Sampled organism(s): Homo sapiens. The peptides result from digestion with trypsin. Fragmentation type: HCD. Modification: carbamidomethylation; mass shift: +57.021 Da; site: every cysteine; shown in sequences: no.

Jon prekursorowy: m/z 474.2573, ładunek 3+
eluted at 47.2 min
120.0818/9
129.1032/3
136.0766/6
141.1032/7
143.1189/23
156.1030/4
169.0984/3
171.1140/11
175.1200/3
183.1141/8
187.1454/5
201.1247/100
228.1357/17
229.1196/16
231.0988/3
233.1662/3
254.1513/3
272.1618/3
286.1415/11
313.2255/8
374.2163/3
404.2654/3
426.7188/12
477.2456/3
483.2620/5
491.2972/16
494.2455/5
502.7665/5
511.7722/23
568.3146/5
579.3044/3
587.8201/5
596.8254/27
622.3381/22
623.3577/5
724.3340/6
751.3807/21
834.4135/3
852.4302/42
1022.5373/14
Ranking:
* DLGLGLTEMSTRK (0.99)
Mods: none
Calculated monoisotopic mass: 1419.7392 Da
Precursor mass error: +7.7 ppm
Cleavages seen: 9 of 12
Protein match: Protocadherin beta-16 (PCDHB16, Q9NRJ7)
Protein positions: 51-63
Organism: Homo sapiens
Order not shown by the fragments: D1-L2, T11-K13
Fragment annotation: y3 (404.27), y4 (491.30), y5 (622.34), y6 (751.38), y7 (852.43), y7(2+) (426.72), y8(2+) (483.26), y9 (1022.54), y9(2+) (511.77), y10(2+) (568.31), y11(2+) (596.83), b2 (229.12), b3 (286.14), y1-H2O (129.10), y7-H2O (834.41), y9-H2O(2+) (502.77), y11-H2O(2+) (587.82), a2 (201.12), internal-LG-CO (143.12), internal-LG (171.11), internal-GLG (228.14), internal-TE (231.10), internal-GLT-H2O (254.15), internal-GLT (272.16)